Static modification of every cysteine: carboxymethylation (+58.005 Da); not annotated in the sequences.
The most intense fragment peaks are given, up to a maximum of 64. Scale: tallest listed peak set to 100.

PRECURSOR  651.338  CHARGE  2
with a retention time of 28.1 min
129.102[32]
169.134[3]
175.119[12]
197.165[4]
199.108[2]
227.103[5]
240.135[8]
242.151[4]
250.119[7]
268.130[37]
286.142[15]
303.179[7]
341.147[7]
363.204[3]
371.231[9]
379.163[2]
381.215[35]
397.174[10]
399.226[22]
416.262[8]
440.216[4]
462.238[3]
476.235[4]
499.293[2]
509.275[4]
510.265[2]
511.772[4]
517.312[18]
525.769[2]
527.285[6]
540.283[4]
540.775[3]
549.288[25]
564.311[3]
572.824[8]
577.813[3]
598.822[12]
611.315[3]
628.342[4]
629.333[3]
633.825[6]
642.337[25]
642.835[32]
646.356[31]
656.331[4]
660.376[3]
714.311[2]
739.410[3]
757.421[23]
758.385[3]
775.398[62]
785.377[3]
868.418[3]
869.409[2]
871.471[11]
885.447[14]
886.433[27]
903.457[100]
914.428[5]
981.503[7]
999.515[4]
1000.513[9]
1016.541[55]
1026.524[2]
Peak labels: 175.119 is y(1) +R | 303.179 is y(2) +Q | 416.262 is y(3) +L | 517.312 is y(4) +T | 646.356 is y(5) +E | 775.398 is y(6) +E | 903.457 is y(7) +Q | 1016.541 is y(8) +L | 572.824 is y(9)++ +K | 286.142 is b(2) +[Formyl]-EK | 399.226 is b(3) +L | 527.285 is b(4) +Q | 656.331 is b(5) +E | 785.377 is b(6) +E | 999.515 is b(8) +TL | 628.342 is y(5)-H2O | 629.333 is y(5)-NH3 | 885.447 is y(7)-H2O | 886.433 is y(7)-NH3 | 564.311 is y(9)-NH3++ | 268.130 is b(2)-H2O | 381.215 is b(3)-H2O | 509.275 is b(4)-H2O | 510.265 is b(4)-NH3 | 868.418 is b(7)-H2O | 981.503 is b(8)-H2O | 371.231 is a(3) | 499.293 is a(4) | 642.337 is prec-H2O++ | 642.835 is prec-NH3++ | 242.151 is int. LQ
Best hit: [Formyl]-EKLQEETLQR
P(correct): 90%
Other candidates: none found
Modified residues: formylation on the N-terminus
Share of listed intensity explained: 72%
Backbone bonds with an ion: 9 of 9
Observed mass: 1300.661 Da

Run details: The sample comes from Sus scrofa. Recorded for this sample: material: vocal fold; treatment: decellularized. Digested with trypsin. Instrument: Orbitrap Fusion.